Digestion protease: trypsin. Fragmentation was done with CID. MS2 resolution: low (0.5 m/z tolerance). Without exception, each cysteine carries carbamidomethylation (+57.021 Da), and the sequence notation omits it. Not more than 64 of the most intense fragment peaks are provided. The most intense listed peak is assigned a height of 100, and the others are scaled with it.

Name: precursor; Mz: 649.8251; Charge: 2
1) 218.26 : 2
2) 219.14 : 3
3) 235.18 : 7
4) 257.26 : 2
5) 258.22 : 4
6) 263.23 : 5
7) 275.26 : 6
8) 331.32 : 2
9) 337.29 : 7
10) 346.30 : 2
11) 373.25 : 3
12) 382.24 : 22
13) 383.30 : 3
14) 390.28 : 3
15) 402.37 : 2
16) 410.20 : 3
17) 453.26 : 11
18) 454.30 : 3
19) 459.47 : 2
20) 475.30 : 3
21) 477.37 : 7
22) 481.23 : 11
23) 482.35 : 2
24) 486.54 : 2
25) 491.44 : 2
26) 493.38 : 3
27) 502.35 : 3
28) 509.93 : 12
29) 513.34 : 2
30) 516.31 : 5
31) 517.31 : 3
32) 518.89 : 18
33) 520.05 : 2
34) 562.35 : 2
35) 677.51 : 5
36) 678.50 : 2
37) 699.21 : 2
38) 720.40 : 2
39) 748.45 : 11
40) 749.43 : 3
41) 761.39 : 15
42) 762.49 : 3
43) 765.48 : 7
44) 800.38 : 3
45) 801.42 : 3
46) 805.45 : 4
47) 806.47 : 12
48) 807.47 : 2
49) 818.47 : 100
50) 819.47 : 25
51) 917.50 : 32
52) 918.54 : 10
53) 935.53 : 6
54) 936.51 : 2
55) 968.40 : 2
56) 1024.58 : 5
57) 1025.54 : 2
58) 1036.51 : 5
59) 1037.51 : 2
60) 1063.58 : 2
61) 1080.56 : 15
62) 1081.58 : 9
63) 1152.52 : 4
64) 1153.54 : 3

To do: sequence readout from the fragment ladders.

Since the precursor at m/z 649.8251 has charge 2+, its neutral mass is 1297.636 Da.

y-ion ladder, read starting at the C-terminus, from H2O plus a proton (19.018):
y2 275.26: +256.24 = a mass that would fit K/Q + K/Q
y3 390.28: +115.02 = D
y4 477.37: +87.09 = S
y 761.39: +284.02 = possibly F + H, or H + M(+15.99), or K/Q + R
y 818.47: +57.08 = G
y 917.50: +99.03 = V
y 1080.56: +163.06 = Y
Whole peptide (MH+) minus the last y ion: 218.08 = possibly A + F, or A + M(+15.99), or M + S

Reading the b ions from the N-terminus, with a proton (1.007) as the start:
b2 219.14: +218.13 = possibly A + F, or A + M(+15.99), or M + S
b3 382.24: +163.10 = Y
b4 481.23: +98.99 = V
b 765.48: +284.25 = possibly F + H, or H + M(+15.99), or K/Q + R
b 1024.58: +259.10 = possibly C(+57.02) + V, or K/Q + M
b 1152.52: +127.94 = K/Q
From the final b ion to the full peptide (MH+, water subtracted): 128.11 = K/Q

The complement of y 761.39 lies 227.22 from b 765.48: possibly A + R, or K/Q + V, or L/I + N
The complement of y 477.37 lies 56.80 from b 765.48: G

So far the sequence reads [218.13]YVG[227.22]GSD(K/Q)(K/Q), with masses in place of the unread parts.

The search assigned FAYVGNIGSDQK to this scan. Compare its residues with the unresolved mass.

- FA: calculated 218.106, observed 218.13
- NI: calculated 227.127, observed 227.22
Total: 1297.630 Da calculated, 1297.636 Da from the precursor.

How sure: 0.99
Identified fragments: {"219.14": "b2", "257.26": "y2-18", "258.22": "y2-17", "275.26": "y2", "373.25": "y3-17", "382.24": "b3", "383.30": "b3 isotope", "390.28": "y3", "453.26": "a4", "477.37": "y4", "481.23": "b4", "482.35": "b4 isotope", "516.31": "y5-18", "748.45": "b7-17", "749.43": "b7-17 isotope", "761.39": "y7", "762.49": "y7 isotope", "765.48": "b7", "800.38": "y8-18", "801.42": "y8-17", "805.45": "b8-17", "818.47": "y8", "819.47": "y8 isotope", "917.50": "y9", "918.54": "y9 isotope", "1024.58": "b10", "1025.54": "b10 isotope", "1063.58": "y10-17", "1080.56": "y10", "1081.58": "y10 isotope", "1152.52": "b11", "1153.54": "b11 isotope"}